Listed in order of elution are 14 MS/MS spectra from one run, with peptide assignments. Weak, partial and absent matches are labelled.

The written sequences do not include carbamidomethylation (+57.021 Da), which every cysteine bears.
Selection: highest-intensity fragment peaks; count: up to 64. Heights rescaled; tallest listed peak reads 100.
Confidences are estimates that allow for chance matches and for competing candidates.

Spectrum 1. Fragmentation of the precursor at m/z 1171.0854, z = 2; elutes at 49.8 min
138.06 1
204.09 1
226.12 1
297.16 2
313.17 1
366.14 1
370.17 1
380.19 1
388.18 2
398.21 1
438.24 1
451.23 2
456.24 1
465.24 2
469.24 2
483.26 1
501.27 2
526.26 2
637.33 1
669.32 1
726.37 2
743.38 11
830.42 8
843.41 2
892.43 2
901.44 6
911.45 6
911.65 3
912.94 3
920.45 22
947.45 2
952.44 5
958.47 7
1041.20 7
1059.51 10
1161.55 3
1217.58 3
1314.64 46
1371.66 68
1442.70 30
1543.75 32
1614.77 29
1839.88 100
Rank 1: LGSTAAPGAATAGPGTTGASPSGGAAGAR isolated at M+1, 0.90
Backbone bonds with an ion: 13 of 28
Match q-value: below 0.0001
Assigned peaks: APG internal (226.12) | AAPG internal (297.16) | PSGGA internal (370.17) | PGAAT internal (398.21) | PGAATA internal (469.24) | b(6)-H2O (483.26) | b(6) (501.27) | b(8)-H2O (637.33) | b(9) (726.37) | y(9) (743.38) | y(10) (830.42) | y(21)(2+) (843.41) | y(11) (901.44) | y(23)-H2O(2+) (911.45) | y(23)(2+) (920.45) | y(24)-NH3(2+) (947.45) | y(12) (958.47) | y(13) (1059.51) | y(15) (1217.58) | y(16) (1314.64) | y(17) (1371.66) | y(18) (1442.70) | y(19) (1543.75) | y(20) (1614.77) | y(23) (1839.88)

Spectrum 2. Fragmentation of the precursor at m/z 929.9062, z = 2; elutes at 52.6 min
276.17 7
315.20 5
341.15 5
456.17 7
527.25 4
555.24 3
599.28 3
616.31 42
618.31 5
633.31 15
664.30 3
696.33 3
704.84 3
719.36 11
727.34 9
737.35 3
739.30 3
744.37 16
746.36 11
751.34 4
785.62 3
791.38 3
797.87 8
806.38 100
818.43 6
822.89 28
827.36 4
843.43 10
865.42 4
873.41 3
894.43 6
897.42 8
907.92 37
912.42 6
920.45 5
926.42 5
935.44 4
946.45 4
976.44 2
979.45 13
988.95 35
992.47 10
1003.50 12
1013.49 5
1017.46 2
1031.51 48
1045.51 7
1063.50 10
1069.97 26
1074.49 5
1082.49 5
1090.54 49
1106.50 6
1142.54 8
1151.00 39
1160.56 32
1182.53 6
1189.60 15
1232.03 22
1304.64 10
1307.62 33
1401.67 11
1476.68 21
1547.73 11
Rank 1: DSSGGM[Oxidation]FETSVQPQDTR isolated at M+1, 0.90
Backbone bonds with an ion: 7 of 16
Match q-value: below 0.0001
Assigned peaks: y(2) (276.17) | PQD internal (341.15) | y(5)-NH3 (599.28) | y(5) (616.31) | y(6)-NH3 (727.34) | y(6) (744.37) | y(7) (843.43) | y(9) (1031.51) | y(10)-H2O (1142.54) | y(10) (1160.56) | y(11) (1307.62)

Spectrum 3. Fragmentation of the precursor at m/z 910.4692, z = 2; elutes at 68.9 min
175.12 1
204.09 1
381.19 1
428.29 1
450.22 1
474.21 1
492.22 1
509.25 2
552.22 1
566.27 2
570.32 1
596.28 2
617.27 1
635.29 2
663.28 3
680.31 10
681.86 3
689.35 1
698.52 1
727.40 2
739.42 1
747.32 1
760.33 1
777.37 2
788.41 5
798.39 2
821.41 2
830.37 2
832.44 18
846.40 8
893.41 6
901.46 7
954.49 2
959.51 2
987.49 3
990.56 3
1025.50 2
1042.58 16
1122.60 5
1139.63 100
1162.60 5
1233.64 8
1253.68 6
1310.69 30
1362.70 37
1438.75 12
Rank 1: KDHQGNPPLPAGLTMSR isolated at M+1, 0.99
Backbone bonds with an ion: 8 of 16
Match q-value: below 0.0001
Assigned peaks: y(1) (175.12) | b(3) (381.19) | b(4)-NH3 (492.22) | b(4) (509.25) | b(5) (566.27) | y(11)(2+) (570.32) | b(6)-NH3 (663.28) | b(6) (680.31) | b(7)-NH3 (760.33) | b(7) (777.37) | y(15)(2+) (788.41) | y(8) (832.44) | precursor-NH3(2+) (901.46) | a(9) (959.51) | b(9) (987.49) | y(10) (1042.58) | y(11)-NH3 (1122.60) | y(11) (1139.63) | y(12) (1253.68) | y(13) (1310.69) | y(14) (1438.75)

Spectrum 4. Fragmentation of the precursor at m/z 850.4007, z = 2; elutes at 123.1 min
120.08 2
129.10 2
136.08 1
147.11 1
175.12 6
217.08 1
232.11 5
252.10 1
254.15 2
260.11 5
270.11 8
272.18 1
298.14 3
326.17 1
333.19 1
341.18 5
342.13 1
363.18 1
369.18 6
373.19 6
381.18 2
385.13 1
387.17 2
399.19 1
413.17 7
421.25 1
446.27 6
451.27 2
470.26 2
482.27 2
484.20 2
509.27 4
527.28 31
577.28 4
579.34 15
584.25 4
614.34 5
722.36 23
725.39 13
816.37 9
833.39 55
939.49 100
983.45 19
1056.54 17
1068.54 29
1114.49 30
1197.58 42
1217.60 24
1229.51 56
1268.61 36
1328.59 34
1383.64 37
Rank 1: ESVDAEEPVEYLYR isolated at M+1, 0.99
Backbone bonds with an ion: 9 of 13
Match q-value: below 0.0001
Assigned peaks: immonium Y (136.08) | y(1) (175.12) | b(2) (217.08) | b(3)-H2O (298.14) | EPV internal (326.17) | b(4)-H2O (413.17) | y(3) (451.27) | y(7)(2+) (470.26) | b(5)-H2O (484.20) | y(4) (614.34) | y(7) (939.49) | y(8) (1068.54) | y(9) (1197.58) | y(10) (1268.61) | y(11) (1383.64)

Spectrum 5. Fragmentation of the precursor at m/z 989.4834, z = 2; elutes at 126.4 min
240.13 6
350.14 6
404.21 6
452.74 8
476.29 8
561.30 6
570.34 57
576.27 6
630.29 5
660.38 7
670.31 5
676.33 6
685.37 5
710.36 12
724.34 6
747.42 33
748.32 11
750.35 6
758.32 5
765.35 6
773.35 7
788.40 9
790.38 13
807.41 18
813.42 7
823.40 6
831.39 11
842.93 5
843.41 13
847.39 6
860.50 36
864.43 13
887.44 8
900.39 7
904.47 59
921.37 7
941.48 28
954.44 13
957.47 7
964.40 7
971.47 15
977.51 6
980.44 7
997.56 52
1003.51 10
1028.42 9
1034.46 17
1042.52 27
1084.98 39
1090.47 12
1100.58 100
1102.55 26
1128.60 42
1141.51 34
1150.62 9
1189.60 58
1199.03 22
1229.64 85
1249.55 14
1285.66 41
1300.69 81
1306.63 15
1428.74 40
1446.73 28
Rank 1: YEGAQQATMHLSGFIAPR isolated at M+1, 0.85 or YEGAQ[Deamidated]QATMHLSGFIAPR, 0.10
Either deamidation, or the instrument picked a heavier isotope.
Backbone bonds with an ion: 10 of 17
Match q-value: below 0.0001
Assigned peaks, taking the likeliest candidate: b(3) (350.14) | y(6) (660.38) | y(7) (747.42) | b(7) (748.32) | y(16)(2+) (842.93) | y(8) (860.50) | y(9) (997.56) | y(10) (1128.60) | y(11) (1229.64) | y(12) (1300.69) | y(13) (1428.74)

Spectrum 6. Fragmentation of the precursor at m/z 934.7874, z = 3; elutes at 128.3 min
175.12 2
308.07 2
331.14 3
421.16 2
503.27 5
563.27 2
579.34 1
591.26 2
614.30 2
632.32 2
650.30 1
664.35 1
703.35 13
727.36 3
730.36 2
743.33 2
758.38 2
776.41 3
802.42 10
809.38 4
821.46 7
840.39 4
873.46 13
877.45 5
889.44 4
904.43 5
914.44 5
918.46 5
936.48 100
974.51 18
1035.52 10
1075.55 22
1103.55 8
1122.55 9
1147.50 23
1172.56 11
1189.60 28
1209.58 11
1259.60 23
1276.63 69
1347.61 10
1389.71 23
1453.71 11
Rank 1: IRGEGFEDQDISPFSSGTTACTAVVR isolated at M+2, 0.90
Backbone bonds with an ion: 9 of 25
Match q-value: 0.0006
Assigned peaks: y(1) (175.12) | y(14)(2+) (727.36) | y(7) (776.41) | y(8) (877.45) | b(8) (904.43) | y(10) (1035.52) | y(11) (1122.55) | b(10) (1147.50) | y(12) (1209.58) | b(12) (1347.61) | y(14) (1453.71)

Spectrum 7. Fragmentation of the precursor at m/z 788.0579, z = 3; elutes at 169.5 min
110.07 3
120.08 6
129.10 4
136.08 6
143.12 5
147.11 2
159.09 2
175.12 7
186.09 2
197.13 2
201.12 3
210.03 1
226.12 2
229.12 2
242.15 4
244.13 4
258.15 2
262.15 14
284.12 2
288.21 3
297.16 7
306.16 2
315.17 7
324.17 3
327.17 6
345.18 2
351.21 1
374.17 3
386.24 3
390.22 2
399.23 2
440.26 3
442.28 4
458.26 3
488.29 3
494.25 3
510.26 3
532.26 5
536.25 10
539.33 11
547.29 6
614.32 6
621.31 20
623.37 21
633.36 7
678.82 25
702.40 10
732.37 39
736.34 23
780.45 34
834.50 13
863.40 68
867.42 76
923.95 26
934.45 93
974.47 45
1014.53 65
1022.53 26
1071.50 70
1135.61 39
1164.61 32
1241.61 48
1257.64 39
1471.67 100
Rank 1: AVSGVTLYVDN[Deamidated]GLHAMGQAVDSR isolated at M+1, 0.90
Backbone bonds with an ion: 14 of 22
Assigned peaks: immonium H (110.07) | immonium Y (136.08) | a(2) (143.12) | y(1) (175.12) | GQ internal (186.09) | VT internal (201.12) | VSG-H2O internal (226.12) | VSG internal (244.13) | b(3) (258.15) | y(2) (262.15) | b(4)-H2O (297.16) | b(4) (315.17) | SGVT internal (345.18) | y(10)(2+) (536.25) | y(5) (547.29) | y(12)(2+) (621.31) | y(13)(2+) (678.82) | y(7) (732.37) | y(14)(2+) (736.34) | y(8) (863.40) | y(17)(2+) (923.95) | y(9) (934.45) | y(18)(2+) (974.47) | y(10) (1071.50) | y(12) (1241.61) | y(14) (1471.67)

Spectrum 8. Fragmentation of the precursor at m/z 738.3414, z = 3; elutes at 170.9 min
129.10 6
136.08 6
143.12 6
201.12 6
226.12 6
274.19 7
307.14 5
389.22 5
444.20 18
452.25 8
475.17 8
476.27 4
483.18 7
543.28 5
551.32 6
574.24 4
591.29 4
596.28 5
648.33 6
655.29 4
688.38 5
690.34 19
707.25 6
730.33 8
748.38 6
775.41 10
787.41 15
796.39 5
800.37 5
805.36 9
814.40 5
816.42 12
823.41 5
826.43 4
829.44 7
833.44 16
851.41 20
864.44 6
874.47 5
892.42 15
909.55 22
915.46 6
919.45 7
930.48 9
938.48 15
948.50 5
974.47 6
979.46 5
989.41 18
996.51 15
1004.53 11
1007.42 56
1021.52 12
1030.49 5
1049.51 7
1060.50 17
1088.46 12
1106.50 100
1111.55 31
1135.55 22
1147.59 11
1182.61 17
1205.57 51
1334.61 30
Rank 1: GIISYTDEEVVSS[Formyl]DFVHCK, 0.45 or GIISYTDEEVVS[Formyl]SDFVHCK, 0.40
The peaks do not settle the modification site.
Assigned peaks, taking the likeliest candidate: y(1)-H2O (129.10) | immonium Y (136.08) | a(2) (143.12) | IS internal (201.12) | y(2) (307.14) | y(3) (444.20) | TDEE internal (475.17) | y(4) (543.28) | y(5) (690.34) | y(6) (805.36) | y(8)-H2O (989.41) | y(8) (1007.42) | y(9) (1106.50) | y(10) (1205.57) | y(11) (1334.61)

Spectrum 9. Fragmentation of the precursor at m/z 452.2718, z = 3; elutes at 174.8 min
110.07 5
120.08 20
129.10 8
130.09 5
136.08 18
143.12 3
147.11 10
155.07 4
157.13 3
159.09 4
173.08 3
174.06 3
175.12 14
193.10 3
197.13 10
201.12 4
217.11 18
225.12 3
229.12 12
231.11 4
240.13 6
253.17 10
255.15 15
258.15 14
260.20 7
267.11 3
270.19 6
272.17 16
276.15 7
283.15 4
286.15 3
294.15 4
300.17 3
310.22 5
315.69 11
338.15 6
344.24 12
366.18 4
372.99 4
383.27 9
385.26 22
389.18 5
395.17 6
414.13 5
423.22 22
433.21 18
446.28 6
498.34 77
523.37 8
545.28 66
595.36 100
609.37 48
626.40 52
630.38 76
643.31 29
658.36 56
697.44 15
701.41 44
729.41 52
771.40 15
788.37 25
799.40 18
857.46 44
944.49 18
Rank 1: LRGW[Dioxidation]LAQLLPR, 0.90
Precursor mass error: +4.0 ppm
Backbone bonds with an ion: 8 of 10
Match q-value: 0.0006
Assigned peaks: immonium W (159.09) | y(1) (175.12) | b(2)-NH3 (253.17) | y(2)-NH3 (255.15) | b(2) (270.19) | y(2) (272.17) | y(3) (385.26) | GW[Dioxidation]L internal (389.18) | y(4) (498.34) | b(4) (545.28) | y(5)-NH3 (609.37) | y(5) (626.40) | a(5) (630.38) | b(5) (658.36) | y(6) (697.44) | a(6) (701.41) | b(6) (729.41) | b(7) (857.46)

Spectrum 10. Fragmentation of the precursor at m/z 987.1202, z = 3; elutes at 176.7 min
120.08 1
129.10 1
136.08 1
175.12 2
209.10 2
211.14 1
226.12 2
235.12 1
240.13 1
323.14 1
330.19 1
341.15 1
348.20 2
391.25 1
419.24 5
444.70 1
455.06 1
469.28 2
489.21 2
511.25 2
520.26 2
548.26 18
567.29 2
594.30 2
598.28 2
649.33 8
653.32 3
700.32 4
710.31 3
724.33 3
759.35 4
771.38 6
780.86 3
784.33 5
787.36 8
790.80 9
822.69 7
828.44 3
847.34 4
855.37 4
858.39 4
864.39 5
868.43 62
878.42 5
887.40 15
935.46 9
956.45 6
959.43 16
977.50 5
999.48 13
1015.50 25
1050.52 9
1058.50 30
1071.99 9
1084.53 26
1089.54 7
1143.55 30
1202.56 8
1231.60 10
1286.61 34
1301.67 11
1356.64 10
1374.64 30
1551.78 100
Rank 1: HGGAGPAPGGEAVSGM[Oxidation]SFSGSGAFPGFSSFAR isolated at M+2, 0.90
Backbone bonds with an ion: 13 of 31
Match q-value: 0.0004
Assigned peaks: immonium F (120.08) | y(1) (175.12) | AGP internal (226.12) | PGGE internal (341.15) | b(11)(2+) (444.70) | PGGEAV internal (511.25) | a(7) (520.26) | b(7) (548.26) | y(5) (567.29) | b(10) (759.35) | y(7) (771.38) | b(20)-H2O(2+) (855.37) | y(8) (868.43) | b(12) (959.43) | y(9) (1015.50) | b(13) (1058.50) | y(11) (1143.55) | b(15) (1202.56) | y(14)-H2O (1356.64) | y(14) (1374.64)

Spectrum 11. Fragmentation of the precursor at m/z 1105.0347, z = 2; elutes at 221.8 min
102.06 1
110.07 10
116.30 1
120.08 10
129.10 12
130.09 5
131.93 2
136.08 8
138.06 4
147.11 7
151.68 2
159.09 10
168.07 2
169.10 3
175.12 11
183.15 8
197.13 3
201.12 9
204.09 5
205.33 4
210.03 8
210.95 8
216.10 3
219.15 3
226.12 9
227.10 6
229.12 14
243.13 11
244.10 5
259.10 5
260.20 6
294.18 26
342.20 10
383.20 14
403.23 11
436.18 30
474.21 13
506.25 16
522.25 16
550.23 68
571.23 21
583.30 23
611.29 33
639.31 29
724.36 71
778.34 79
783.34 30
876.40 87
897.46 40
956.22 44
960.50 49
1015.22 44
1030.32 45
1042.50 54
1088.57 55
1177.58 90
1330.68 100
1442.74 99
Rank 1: EVIECAISAM[Oxidation]QHVLAMDFK isolated at M+1, 0.45
Assigned peaks: a(1) (102.06) | immonium H (110.07) | immonium F (120.08) | y(1)-H2O (129.10) | y(1)-NH3 (130.09) | y(1) (147.11) | a(2) (201.12) | b(2) (229.12) | y(2) (294.18) | b(3) (342.20) | y(5) (611.29) | y(6) (724.36) | y(8) (960.50) | y(9) (1088.57)

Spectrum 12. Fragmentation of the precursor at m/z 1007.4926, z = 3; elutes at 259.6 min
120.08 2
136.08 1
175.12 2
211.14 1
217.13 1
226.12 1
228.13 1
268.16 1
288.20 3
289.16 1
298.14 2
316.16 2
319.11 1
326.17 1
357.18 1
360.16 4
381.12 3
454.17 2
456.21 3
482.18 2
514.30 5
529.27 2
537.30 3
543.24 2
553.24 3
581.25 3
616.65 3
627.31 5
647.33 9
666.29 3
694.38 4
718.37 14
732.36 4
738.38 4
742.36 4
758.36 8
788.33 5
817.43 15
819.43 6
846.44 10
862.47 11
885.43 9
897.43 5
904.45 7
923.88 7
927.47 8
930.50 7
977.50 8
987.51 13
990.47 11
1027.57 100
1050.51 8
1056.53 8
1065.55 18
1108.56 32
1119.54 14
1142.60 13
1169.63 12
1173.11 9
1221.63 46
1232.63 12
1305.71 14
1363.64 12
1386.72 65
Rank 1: DASSLSTETDADPTLEPFDPLVACALQR isolated at M+1, 0.90
Backbone bonds with an ion: 7 of 27
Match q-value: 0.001
Assigned peaks: immonium F (120.08) | y(1) (175.12) | DPL internal (326.17) | PFD internal (360.16) | b(5)-H2O (456.21) | b(6)-H2O (543.24) | y(5) (647.33) | y(6) (718.37) | y(7) (817.43) | y(9) (1027.57) | y(10) (1142.60) | y(12) (1386.72)

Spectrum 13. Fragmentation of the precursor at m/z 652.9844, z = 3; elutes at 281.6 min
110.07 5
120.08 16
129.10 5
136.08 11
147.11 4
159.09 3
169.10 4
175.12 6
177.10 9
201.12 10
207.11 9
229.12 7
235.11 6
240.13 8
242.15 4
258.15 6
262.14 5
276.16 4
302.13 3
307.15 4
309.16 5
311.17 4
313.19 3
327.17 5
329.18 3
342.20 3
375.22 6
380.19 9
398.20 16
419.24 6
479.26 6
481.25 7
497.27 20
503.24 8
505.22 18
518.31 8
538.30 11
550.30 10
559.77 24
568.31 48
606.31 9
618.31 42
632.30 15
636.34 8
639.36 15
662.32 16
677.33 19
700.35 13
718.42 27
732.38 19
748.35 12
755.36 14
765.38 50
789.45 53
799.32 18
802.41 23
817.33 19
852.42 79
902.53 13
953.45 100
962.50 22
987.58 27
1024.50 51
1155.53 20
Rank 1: YAPAASAVAMATSFLNDEK, 0.99
Precursor mass error: +0.8 ppm
Backbone bonds with an ion: 11 of 18
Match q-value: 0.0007
Assigned peaks: immonium F (120.08) | y(1)-H2O (129.10) | immonium Y (136.08) | y(1) (147.11) | AP internal (169.10) | a(2) (207.11) | b(2) (235.11) | APA internal (240.13) | AVA internal (242.15) | y(2)-H2O (258.15) | y(2) (276.16) | APAA internal (311.17) | PAAS internal (327.17) | ASAV internal (329.18) | PAASA internal (398.20) | PAASAV internal (497.27) | y(4) (505.22) | y(5) (618.31) | b(7) (632.30) | y(6)-NH3 (748.35) | y(6) (765.38) | b(9) (802.41) | y(7) (852.42) | y(8) (953.45) | y(9) (1024.50) | y(10) (1155.53)

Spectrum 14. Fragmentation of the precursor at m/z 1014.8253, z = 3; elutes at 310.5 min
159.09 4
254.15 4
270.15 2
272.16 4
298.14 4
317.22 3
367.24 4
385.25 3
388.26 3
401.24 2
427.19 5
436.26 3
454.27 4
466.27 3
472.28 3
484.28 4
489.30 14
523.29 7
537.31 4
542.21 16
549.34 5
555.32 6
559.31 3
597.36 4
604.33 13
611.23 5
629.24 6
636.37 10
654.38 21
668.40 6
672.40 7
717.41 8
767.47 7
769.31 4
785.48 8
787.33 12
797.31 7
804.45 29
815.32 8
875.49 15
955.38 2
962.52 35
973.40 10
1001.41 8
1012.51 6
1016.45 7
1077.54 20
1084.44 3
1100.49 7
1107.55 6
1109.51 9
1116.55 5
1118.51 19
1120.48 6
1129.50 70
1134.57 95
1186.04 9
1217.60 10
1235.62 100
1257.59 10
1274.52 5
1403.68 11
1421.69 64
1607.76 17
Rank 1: AVTLSSLIPEAEDSWWTGDSASLDTAGIK with a sodium ion in place of a proton (+21.982 Da) (unlocalised), 0.90
Assigned peaks: immonium W (159.09) | b(3)-H2O (254.15) | b(3) (272.16) | PEA internal (298.14) | y(3) (317.22) | b(4)-H2O (367.24) | b(4) (385.25) | y(4) (388.26) | VTLS internal (401.24) | PEAE internal (427.19) | b(5)-H2O (454.27) | b(5) (472.28) | y(5) (489.30) | b(6) (559.31) | y(6) (604.33) | b(7)-H2O (654.38) | b(7) (672.40) | y(7) (717.41) | b(8)-H2O (767.47) | b(8) (785.48) | y(8) (804.45) | y(9) (875.49) | y(10) (962.52) | y(19)(2+) (1016.45) | y(11) (1077.54) | y(12)-H2O (1116.55) | y(21)-H2O(2+) (1120.48) | y(21)(2+) (1129.50) | y(12) (1134.57) | y(22)(2+) (1186.04) | y(13)-H2O (1217.60) | y(13) (1235.62) | y(14)-H2O (1403.68) | y(14) (1421.69) | y(15) (1607.76)

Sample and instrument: The study covers Homo sapiens and Toxoplasma gondii RH. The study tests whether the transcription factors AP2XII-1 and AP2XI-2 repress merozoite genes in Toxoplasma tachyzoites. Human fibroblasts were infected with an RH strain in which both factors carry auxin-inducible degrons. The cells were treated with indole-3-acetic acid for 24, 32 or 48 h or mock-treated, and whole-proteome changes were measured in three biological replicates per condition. Conditions of this sample: strain: RH AP2XII-1 mAID / AP2XI-2 mAID; material: infected human foreskin fibroblast cells; genotype: AP2XII-1 and AP2XI-2 conditional double knockdown (auxin-inducible degron); treatment: indole-3-acetic acid (AP2 depletion); time: 48 h; medium: DMEM with 10% fetal bovine serum. Digestion enzyme: trypsin. The spectra were recorded on Q Exactive HF.